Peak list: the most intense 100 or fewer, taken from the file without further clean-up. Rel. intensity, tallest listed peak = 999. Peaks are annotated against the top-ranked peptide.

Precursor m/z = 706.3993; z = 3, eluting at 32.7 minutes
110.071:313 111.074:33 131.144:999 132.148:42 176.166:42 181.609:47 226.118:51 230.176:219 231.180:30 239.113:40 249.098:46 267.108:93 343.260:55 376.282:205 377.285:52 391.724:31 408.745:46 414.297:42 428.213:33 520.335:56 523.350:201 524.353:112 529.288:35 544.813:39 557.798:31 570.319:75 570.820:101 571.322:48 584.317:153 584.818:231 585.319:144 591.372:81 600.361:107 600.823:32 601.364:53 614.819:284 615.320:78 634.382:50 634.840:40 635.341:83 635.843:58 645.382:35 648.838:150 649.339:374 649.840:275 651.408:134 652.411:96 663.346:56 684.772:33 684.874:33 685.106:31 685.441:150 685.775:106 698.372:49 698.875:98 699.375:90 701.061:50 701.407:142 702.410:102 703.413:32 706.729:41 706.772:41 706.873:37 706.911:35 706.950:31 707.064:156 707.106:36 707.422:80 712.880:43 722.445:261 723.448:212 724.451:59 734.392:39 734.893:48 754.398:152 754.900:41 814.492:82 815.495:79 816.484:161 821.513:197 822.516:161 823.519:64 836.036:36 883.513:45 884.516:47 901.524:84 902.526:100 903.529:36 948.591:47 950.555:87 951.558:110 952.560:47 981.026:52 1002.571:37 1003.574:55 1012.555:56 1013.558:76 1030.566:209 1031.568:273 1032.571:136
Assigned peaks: y1 376.282, y2 523.350, y3 651.408, y4 722.445, y5 821.513, y6 950.555, b1 343.260, b2 414.297, b4 600.361, b5 701.407, b6 814.492, b7 901.524, b8 1030.566, b9^2+ 584.317, b10^2+ 648.838, b11^2+ 698.372, y3-17 634.382, b7-18 883.513, b8-18 1012.555, a8 1002.571, int(EVAQ) 428.213, imm H 110.071, tag reporter 131.144, imm H isotope 111.074, tag reporter isotope 132.148, y1 isotope 377.285, y2 isotope 524.353, b4 isotope 601.364, y3 isotope 652.411, b5 isotope 702.410, b5 2nd isotope 703.413, y4 isotope 723.448, y4 2nd isotope 724.451, b6 isotope 815.495, y5 isotope 822.516, y5 2nd isotope 823.519, b7-18 isotope 884.516
First choice: [+229.1629]-LAGETLSEHEVAQFK[+229.1629]
ID confidence: 99%
Competing matches: none
Modified residues: a TMT 6/10/11-plex tag on the N-terminus and a TMT 6/10/11-plex tag on K15; Chemical formula: C89[13C]8H155N21[15N]2O29; Mass error: +9.0 ppm; Species: Escherichia coli

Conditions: The analysed material came from Escherichia coli. Experimental condition: strain: DH5-alpha; material: cell lysate digest; medium: LB broth. The protease here was trypsin. Fragmentation by HCD; spectra measured on Orbitrap Fusion.